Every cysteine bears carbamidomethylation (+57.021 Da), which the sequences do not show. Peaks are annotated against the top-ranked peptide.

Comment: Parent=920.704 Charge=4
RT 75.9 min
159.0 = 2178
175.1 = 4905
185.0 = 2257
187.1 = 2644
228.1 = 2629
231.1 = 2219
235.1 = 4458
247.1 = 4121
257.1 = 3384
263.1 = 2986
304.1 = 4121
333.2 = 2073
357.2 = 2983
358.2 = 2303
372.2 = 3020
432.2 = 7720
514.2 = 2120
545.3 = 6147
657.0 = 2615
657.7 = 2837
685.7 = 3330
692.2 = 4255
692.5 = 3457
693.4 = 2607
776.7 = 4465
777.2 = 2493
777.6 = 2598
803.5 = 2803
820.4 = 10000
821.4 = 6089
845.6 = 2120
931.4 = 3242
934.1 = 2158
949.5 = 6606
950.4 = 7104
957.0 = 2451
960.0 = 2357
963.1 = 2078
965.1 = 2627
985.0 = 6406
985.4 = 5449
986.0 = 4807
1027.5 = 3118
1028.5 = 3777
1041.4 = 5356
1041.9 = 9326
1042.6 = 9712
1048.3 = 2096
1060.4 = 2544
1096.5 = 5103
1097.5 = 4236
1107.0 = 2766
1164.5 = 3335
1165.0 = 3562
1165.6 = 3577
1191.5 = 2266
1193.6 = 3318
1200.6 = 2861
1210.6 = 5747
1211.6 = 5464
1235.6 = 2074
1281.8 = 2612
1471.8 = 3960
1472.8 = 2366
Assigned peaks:
175.1 y1
235.1 b4++
257.1 b2
304.1 y2
432.2 y3
545.3 y4
657.0 b17+++
692.5 y5
820.4 y6
821.4 y6 13C
845.6 b7
949.5 y7
957.0 b16++
985.0 b17++
1028.5 y26+++
1041.9 b18++
1096.5 y8
1097.5 y8 13C
1107.0 b19++
1165.0 b20++
1191.5 b21-NH3++ or b21-H2O++
1200.6 b21++
1210.6 y9
1211.6 y9 13C
1235.6 b22++
1471.8 b12
1472.8 b12 13C
Proposed peptides:
* KQVLKFTLDCTHPVEDGIMDAANFEQFLQER, 99%
Modifications: only the fixed ones
Calculated mass: 3678.7811 Da
Share of listed intensity explained: 50%
Bonds covered: 20 of 30
Protein match: Large ribosomal subunit protein eL22 (RPL22, P35268)
Position in protein: 16-46
Observed mass: 3678.787 Da

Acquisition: The analysed material came from Homo sapiens. Recorded for this sample: strain: U2OS; material: cell lysate immunoprecipitate; treatment: untreated control; antibody: control IgG; extract: immunoprecipitation, on-bead digestion. Protease for the digest: trypsin. Recorded with HCD fragmentation (instrument: Orbitrap Fusion Lumos). Expect fragment mass errors of up to 0.5 m/z.